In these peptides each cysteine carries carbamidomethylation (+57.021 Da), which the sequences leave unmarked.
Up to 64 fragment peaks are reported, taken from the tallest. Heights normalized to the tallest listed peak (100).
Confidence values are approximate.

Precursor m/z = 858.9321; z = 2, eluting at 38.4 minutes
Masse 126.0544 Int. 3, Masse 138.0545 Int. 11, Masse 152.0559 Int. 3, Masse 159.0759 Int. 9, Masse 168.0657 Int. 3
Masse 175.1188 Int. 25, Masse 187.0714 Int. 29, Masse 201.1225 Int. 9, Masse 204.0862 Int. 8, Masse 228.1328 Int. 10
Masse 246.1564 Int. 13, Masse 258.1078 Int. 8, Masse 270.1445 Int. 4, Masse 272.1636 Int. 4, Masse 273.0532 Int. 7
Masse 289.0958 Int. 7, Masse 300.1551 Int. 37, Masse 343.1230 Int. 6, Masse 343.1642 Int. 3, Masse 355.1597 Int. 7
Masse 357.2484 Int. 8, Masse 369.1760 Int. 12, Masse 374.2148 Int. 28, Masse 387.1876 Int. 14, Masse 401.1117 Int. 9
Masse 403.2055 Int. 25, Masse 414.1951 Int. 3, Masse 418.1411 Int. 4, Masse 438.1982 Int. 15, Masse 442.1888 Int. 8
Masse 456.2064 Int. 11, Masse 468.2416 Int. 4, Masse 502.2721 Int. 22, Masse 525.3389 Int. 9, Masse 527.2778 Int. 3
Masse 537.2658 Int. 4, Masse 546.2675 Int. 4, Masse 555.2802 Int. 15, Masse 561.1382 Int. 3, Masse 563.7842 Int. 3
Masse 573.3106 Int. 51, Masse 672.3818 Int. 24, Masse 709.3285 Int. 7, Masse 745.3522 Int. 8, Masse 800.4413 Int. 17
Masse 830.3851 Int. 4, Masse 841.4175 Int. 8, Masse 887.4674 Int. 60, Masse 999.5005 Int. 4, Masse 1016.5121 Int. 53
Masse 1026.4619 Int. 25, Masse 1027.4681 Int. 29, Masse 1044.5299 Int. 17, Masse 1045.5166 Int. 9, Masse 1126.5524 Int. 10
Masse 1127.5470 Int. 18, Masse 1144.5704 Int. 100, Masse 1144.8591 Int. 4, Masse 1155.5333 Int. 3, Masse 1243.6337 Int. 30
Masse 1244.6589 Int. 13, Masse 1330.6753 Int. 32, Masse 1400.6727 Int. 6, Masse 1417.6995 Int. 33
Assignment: DALSSVQESQVAQQAR
Estimated confidence: 99%
Chemical formula: C69H117N23O28 | Intensity explained: 64% | Bonds covered: 13 of 15 | Organism: Homo sapiens | Observed mass: 1715.850 Da | Order taken from the database: D1-A2, V6-Q7
Interpreted peaks:
Masse 126.0544 Int. 3 <n/a>, Masse 138.0545 Int. 11 <n/a>, Masse 152.0559 Int. 3 <n/a>, Masse 159.0759 Int. 9 <a2>, Masse 168.0657 Int. 3 <n/a>
Masse 175.1188 Int. 25 <y1>, Masse 187.0714 Int. 29 <b2>, Masse 201.1225 Int. 9 <internal LS>, Masse 204.0862 Int. 8 <n/a>, Masse 228.1328 Int. 10 <internal VQ>
Masse 246.1564 Int. 13 <y2>, Masse 258.1078 Int. 8 <internal QE>, Masse 270.1445 Int. 4 <n/a>, Masse 272.1636 Int. 4 <a3>, Masse 273.0532 Int. 7 <n/a>
Masse 289.0958 Int. 7 <n/a>, Masse 300.1551 Int. 37 <b3>, Masse 343.1230 Int. 6 <n/a>, Masse 343.1642 Int. 3 <n/a>, Masse 355.1597 Int. 7 <n/a>
Masse 357.2484 Int. 8 <n/a>, Masse 369.1760 Int. 12 <b4-18>, Masse 374.2148 Int. 28 <y3>, Masse 387.1876 Int. 14 <b4>, Masse 401.1117 Int. 9 <n/a>
Masse 403.2055 Int. 25 <n/a>, Masse 414.1951 Int. 3 <n/a>, Masse 418.1411 Int. 4 <n/a>, Masse 438.1982 Int. 15 <n/a>, Masse 442.1888 Int. 8 <n/a>
Masse 456.2064 Int. 11 <b5-18>, Masse 468.2416 Int. 4 <n/a>, Masse 502.2721 Int. 22 <y4>, Masse 525.3389 Int. 9 <n/a>, Masse 527.2778 Int. 3 <n/a>
Masse 537.2658 Int. 4 <n/a>, Masse 546.2675 Int. 4 <n/a>, Masse 555.2802 Int. 15 <b6-18>, Masse 561.1382 Int. 3 <n/a>, Masse 563.7842 Int. 3 <y10-18(2+)>
Masse 573.3106 Int. 51 <y5>, Masse 672.3818 Int. 24 <y6>, Masse 709.3285 Int. 7 <n/a>, Masse 745.3522 Int. 8 <n/a>, Masse 800.4413 Int. 17 <y7>
Masse 830.3851 Int. 4 <b8>, Masse 841.4175 Int. 8 <n/a>, Masse 887.4674 Int. 60 <y8>, Masse 999.5005 Int. 4 <y9-17>, Masse 1016.5121 Int. 53 <y9>
Masse 1026.4619 Int. 25 <n/a>, Masse 1027.4681 Int. 29 <b10-18>, Masse 1044.5299 Int. 17 <n/a>, Masse 1045.5166 Int. 9 <n/a>, Masse 1126.5524 Int. 10 <b11-18>
Masse 1127.5470 Int. 18 <y10-17>, Masse 1144.5704 Int. 100 <n/a>, Masse 1144.8591 Int. 4 <n/a>, Masse 1155.5333 Int. 3 <n/a>, Masse 1243.6337 Int. 30 <y11>
Masse 1244.6589 Int. 13 <n/a>, Masse 1330.6753 Int. 32 <y12>, Masse 1400.6727 Int. 6 <y13-17>, Masse 1417.6995 Int. 33 <y13>

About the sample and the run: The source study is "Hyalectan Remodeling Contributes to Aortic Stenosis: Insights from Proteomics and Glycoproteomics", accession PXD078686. The sample material stems from Homo sapiens. Experimental condition: material: aortic valve leaflet; extract: 4 M guanidine hydrochloride extract (core matrisome), deglycosylated. For digestion, trypsin was used. Instrument used: Q Exactive HF. Fragmentation used: HCD.